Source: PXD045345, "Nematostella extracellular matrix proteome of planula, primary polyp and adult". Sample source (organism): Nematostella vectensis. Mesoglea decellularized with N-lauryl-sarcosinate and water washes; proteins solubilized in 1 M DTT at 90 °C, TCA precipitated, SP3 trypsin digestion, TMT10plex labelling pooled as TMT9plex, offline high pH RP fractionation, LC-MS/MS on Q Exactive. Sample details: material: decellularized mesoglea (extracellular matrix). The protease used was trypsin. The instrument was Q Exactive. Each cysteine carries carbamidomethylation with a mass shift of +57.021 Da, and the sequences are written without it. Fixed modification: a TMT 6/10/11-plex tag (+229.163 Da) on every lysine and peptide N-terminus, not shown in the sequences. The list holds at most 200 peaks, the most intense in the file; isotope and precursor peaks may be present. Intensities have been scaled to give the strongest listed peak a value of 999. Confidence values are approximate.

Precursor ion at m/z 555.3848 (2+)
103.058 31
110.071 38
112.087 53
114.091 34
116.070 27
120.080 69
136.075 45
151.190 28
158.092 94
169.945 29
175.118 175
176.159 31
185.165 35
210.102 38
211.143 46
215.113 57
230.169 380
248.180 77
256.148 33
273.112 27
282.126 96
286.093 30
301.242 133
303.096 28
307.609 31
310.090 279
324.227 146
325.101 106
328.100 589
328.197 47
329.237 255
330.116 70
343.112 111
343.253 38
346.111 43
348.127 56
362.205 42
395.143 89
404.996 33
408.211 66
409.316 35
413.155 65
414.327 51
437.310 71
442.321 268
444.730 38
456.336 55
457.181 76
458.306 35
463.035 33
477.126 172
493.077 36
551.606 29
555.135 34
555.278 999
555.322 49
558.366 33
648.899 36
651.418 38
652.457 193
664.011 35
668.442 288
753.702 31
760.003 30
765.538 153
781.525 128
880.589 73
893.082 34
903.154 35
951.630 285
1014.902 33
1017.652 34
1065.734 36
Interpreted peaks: y(1) at 175.12 | y(4) at 458.31 | y(6) at 668.44 | y(7) at 781.53 | b(1) at 329.24 | b(2) at 442.32 | b(4) at 652.46 | b(5) at 765.54 | y(1)-NH3 at 158.09 | y(2)-NH3 at 215.11 | y(3)-NH3 at 328.20 | y(6)-NH3 at 651.42 | a(1) at 301.24 | a(2) at 414.33 | internal IPL at 324.23 | internal IPLL at 437.31 | Imm-R-NH3 at 112.09 | whole tag at 230.17
Assignment: VIPLLLGR (prob. 95%)
Modified residues: only the fixed ones; Monoisotopic mass: 1108.7535 Da; Intensity explained: 36%; Protein match: VWFA domain-containing protein (NEMVEDRAFT_v1g207953, A7S7E3); Position in protein: 6224-6231; Taxon: Nematostella vectensis; Measured neutral mass: 1108.755 Da; Residues the ladder does not order: P3-L4, L6-G7